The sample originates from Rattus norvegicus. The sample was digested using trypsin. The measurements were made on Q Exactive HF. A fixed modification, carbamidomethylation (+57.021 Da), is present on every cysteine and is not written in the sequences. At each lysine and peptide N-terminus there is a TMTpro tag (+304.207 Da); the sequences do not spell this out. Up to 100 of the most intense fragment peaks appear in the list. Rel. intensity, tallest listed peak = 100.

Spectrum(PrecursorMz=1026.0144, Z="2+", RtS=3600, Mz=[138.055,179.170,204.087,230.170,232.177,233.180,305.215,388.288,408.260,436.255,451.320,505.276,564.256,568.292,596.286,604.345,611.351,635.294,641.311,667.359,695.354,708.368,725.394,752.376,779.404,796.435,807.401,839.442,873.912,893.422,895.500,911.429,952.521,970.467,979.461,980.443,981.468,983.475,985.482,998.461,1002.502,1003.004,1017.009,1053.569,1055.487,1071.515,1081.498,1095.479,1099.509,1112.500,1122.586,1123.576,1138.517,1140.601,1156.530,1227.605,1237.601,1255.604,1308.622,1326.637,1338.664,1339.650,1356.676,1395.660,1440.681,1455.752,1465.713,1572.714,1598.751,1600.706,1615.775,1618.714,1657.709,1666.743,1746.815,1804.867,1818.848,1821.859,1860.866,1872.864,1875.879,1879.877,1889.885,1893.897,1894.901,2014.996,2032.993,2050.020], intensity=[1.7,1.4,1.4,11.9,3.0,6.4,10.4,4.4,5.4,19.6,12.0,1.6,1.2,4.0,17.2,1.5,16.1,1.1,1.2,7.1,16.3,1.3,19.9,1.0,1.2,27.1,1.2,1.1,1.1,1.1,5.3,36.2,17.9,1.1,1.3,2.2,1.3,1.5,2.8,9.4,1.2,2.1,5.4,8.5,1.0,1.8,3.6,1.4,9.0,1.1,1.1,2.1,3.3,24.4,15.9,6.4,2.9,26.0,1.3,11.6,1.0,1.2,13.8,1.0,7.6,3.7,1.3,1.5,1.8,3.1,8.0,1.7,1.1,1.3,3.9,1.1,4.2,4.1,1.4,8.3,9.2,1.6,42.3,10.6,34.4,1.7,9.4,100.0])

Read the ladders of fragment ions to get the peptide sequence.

From precursor m/z 1026.0144 and charge 2+, the neutral mass comes to 2050.014 Da.

Reading the y ions from the C-terminus, with water plus a proton (19.018) as the start:
y1 451.320: +432.302 = K(+304.21)
y2 611.351: +160.031 = C(+57.02)
y3 725.394: +114.043 = N
y4 796.435: +71.041 = A
y5 895.500: +99.065 = V
y6 952.521: +57.021 = G
y7 1053.569: +101.048 = T
y8 1140.601: +87.032 = S
y10 1356.676: +216.075 = tentatively D + T, or E + S, order unknown
y11 1455.752: +99.076 = V
y12 1615.775: +160.023 = C(+57.02)
Delta (MH+ - last y): 435.25 = M with the terminal +304.21

Stepping through the b ions from the N-terminus, beginning from a proton (1.007):
b1 436.255: +435.248 = M with the terminal +304.21
b2 596.286: +160.031 = C(+57.02)
b3 695.354: +99.068 = V
b5 911.429: +216.075 = tentatively D + T, or E + S, order unknown
b6 998.461: +87.032 = S
b7 1099.509: +101.048 = T
b8 1156.530: +57.021 = G
b9 1255.604: +99.074 = V
b10 1326.637: +71.033 = A
b11 1440.681: +114.044 = N
b12 1600.706: +160.025 = C(+57.02)
The last b ion falls 432.30 short of MH+ minus water, which corresponds to K(+304.21)

From these steps alone: MCV[216.075]STGVANCK.

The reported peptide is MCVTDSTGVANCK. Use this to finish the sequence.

- TD: calculated 216.075, observed 216.075
Peptide mass: 2050.014 Da (calculated).

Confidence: confident, 99%
Annotated peaks:
  305.215 whole tag
  408.260 a1
  436.255 b1
  451.320 y1
  568.292 a2
  596.286 b2
  611.351 y2
  667.359 a3
  695.354 b3
  708.368 y3-NH3
  725.394 y3
  779.404 y4-NH3
  796.435 y4
  893.422 b5-H2O
  895.500 y5
  911.429 b5
  952.521 y6
  970.467 a6
  980.443 b6-H2O
  998.461 b6
  1017.009 precursor-H2O++
  1053.569 y7
  1071.515 a7
  1081.498 b7-H2O
  1099.509 b7
  1122.586 y8-H2O
  1123.576 y8-NH3
  1138.517 b8-H2O
  1140.601 y8
  1156.530 b8
  1227.605 a9
  1255.604 b9
  1308.622 b10-H2O
  1326.637 b10
  1338.664 y10-H2O
  1339.650 y10-NH3
  1356.676 y10
  1440.681 b11
  1455.752 y11
  1572.714 a12
  1598.751 y12-NH3
  1600.706 b12
  1615.775 y12